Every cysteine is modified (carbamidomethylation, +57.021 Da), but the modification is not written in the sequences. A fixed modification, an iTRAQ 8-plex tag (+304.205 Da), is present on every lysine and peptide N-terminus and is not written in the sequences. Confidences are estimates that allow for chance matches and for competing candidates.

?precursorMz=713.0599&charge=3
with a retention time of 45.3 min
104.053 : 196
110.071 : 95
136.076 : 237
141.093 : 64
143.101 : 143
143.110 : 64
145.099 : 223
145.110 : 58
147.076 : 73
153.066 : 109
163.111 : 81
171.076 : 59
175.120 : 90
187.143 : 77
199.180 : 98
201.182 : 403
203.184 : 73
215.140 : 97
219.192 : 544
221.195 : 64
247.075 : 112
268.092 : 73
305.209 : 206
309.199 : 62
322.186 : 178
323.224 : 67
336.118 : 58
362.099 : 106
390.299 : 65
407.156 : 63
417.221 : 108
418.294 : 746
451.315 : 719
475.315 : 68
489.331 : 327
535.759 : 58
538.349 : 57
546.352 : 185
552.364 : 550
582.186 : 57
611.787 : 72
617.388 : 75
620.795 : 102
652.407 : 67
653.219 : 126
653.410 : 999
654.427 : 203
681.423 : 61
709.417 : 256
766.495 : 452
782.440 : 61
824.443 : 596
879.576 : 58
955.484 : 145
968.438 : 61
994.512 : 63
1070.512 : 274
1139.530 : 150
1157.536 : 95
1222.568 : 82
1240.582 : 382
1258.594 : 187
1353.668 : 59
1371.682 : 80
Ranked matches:
* IAGYDMDSTLITTK - 0.99
Modified residues: only the fixed ones; Intensity explained: 66%; Neutral mass: 2136.158 Da; Residues whose order the peaks leave open: none
Assignments: 653.410 y_3 | 418.294 b_1 | 451.315 y_1 | 824.443 b_5 | 552.364 y_2 | 766.495 y_4 | 1240.582 b_9-H2O | 489.331 b_2 | 1070.512 b_7 | 709.417 b_4 | 136.076 imm(Y) | 305.209 whole tag | 104.053 imm(M) | 1258.594 b_9 | 546.352 b_3 | 1139.530 b_8-H2O | 955.484 b_6 | 247.075 int. DM | 362.099 int. DMD | 215.140 int. TL | 1157.536 b_8 | 1371.682 b_10 | 187.143 int. TL-CO | 390.299 a_1 | 407.156 int. AGYD | 681.423 a_4 | 1353.668 b_10-H2O | 336.118 int. GYD | 879.576 y_5

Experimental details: Derived from Penaeus vannamei. Proteins were digested with trypsin. Acquisition instrument: Q Exactive HF.